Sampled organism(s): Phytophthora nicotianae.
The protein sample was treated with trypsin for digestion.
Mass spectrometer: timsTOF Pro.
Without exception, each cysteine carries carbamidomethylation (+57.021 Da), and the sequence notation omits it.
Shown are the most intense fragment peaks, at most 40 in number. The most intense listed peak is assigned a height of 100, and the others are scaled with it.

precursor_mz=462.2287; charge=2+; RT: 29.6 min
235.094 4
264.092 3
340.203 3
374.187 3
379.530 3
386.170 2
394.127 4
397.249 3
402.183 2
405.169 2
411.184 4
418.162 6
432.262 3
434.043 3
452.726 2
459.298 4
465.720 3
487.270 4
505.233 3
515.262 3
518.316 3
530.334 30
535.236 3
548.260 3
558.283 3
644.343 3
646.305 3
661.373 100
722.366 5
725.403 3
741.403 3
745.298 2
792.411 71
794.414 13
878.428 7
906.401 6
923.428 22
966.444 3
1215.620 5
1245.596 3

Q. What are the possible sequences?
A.
1) MMMAAQIK | 0.98

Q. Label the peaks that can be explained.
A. 661.373 -> y6; 792.411 -> y7; 530.334 -> y5; 394.127 -> b3; 235.094 -> a2; 459.298 -> y4; 644.343 -> y6-NH3; 402.183 -> MAAQ internal

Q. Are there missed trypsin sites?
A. Missed sites: 0.